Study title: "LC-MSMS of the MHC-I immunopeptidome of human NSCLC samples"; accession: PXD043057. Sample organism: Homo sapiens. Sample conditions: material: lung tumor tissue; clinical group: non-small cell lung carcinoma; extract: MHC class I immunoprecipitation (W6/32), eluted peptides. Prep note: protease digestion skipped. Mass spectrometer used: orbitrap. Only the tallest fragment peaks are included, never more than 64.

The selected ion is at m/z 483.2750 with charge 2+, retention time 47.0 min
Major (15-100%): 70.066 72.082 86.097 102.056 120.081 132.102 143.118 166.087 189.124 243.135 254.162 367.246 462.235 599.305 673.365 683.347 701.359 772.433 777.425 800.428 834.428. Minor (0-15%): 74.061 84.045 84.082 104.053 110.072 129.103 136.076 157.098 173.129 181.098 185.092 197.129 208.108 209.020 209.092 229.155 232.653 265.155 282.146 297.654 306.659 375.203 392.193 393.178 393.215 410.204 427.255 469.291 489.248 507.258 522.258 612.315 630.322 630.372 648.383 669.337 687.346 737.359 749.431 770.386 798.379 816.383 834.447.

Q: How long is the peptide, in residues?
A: Residues: 9.

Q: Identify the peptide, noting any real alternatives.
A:
- RPLPPSEGL - 99%

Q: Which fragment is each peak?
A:
  132.102 y1
  189.124 y2
  599.305 y6
  254.162 b2
  367.246 b3
  232.653 b4 2+
  648.383 b6
  777.425 b7
  834.447 b8
  630.372 b6-H2O
  749.431 a7
  282.146 internal PPS
  70.066 immonium P
  84.045 immonium E-H2O
  86.097 immonium L/I
  102.056 immonium E

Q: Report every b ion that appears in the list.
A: b2, b3, b4, b6, b7 and b8.

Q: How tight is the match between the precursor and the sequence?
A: That is an error of +1.3 ppm, since the calculated m/z is 483.2744.

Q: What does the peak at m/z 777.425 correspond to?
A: m/z 777.425 corresponds to b7, i.e. the first 7 residues (RPLPPSE), charge 1+.